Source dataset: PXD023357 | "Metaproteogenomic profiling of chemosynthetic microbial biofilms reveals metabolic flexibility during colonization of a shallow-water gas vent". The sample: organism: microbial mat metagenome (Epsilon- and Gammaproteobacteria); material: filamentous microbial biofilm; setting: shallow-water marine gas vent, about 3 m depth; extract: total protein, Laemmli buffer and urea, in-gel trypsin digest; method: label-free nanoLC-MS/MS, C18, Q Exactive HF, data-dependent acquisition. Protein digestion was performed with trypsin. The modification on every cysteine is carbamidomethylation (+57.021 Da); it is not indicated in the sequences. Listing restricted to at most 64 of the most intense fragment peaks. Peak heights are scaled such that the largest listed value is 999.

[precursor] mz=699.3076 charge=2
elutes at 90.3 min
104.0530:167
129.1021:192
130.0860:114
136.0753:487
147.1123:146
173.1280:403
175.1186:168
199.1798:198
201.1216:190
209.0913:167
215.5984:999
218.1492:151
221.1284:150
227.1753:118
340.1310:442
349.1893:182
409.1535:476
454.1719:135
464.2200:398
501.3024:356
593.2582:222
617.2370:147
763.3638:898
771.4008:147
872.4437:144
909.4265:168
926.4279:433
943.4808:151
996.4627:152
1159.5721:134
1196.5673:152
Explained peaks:
147.1123	y1+
218.1492	y2+
349.1893	y3+
464.2200	y4+
593.2582	y5+
763.3638	y7+
926.4279	y8+
129.1021	y1-H2O+
130.0860	y1-NH3+
201.1216	y2-NH3+
209.0913	b2-H2O+
340.1310	b3-H2O+
454.1719	b4-H2O+
617.2370	b5-H2O+
409.1535	MNY internal
104.0530	immonium M
136.0753	immonium Y
Assignment: EPMNYGLEDMAK
P(correct): 99%
Alternatives: none
Modified residues: none
Theoretical neutral mass: 1396.6003 Da
Mass error: +0.3 ppm
Share of listed intensity explained: 59%
Cleavages seen: 7 of 11